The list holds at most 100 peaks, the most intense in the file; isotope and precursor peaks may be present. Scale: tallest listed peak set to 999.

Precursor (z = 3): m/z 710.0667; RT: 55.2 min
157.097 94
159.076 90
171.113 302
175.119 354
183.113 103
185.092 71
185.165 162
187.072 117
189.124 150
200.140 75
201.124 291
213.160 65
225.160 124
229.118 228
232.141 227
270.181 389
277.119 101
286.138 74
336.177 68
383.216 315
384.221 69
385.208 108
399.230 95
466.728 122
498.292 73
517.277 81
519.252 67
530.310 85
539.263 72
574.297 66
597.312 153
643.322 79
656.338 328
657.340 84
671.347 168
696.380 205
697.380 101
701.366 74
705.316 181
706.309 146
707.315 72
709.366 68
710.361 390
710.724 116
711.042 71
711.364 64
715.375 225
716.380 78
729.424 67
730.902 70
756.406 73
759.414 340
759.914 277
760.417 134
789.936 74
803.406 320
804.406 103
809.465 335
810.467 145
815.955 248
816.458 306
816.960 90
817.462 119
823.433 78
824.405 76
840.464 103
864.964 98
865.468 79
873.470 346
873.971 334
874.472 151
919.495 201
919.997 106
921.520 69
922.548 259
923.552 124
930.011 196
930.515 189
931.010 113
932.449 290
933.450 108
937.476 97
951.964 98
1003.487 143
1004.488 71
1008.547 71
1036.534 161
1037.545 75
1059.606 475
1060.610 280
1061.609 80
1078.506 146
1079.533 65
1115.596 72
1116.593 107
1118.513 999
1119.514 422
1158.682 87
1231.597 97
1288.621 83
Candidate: LGVIDIGSNTVHLLVVDAHR
Estimated probability: 0.99
Modifications: none
Theoretical neutral mass: 2127.1800 Da
Precursor error: -0.8 ppm
Intensity explained: 44%
Backbone bonds with an ion: 14 of 19
From protein: Exopolyphosphatase (FRAAL0968, Q0RS31)
Location: 115-134
Precursor neutral mass: 2127.178 Da
Marked peaks: y9 1059.606, b3 270.181, y1 175.119, y16++ 873.470, y14++ 759.414, y7 809.465, y16++ isotope 873.971, y3 383.216, y15++ isotope 816.458, b2 171.113, y9 isotope 1060.610, y14++ isotope 759.914, y8 922.548, y15++ 815.955, y6 696.380, y17++ 930.011, y17++ isotope 930.515, y5 597.312, y16++ 2nd isotope 874.472, y7 isotope 810.467, y14++ 2nd isotope 760.417, y8 isotope 923.552, y15++ 3rd isotope 817.462, y17++ 2nd isotope 931.010, int(GVID) 385.208, y6 isotope 697.380, y16-NH3++ 864.964, y15++ 2nd isotope 816.960, y10 1158.682, y9++ 530.310, y9 2nd isotope 1061.609, y16-NH3++ isotope 865.468, int(DIG) 286.138, b5 498.292, y13++ 730.902, y3 isotope 384.221
Another precursor seems to contribute: RLEEGAFEADLGL (2+, m/z 710.36): y2 189.124, b6 656.338, b7 803.406, b8 932.449, b9 1003.487, b10 1118.513, b11 1231.597, b12 1288.621

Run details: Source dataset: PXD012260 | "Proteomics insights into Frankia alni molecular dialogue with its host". The sample is from Frankia alni ACN14a. Recorded for this sample: strain: ACN14a. The protease used was trypsin. Data acquired on Q Exactive.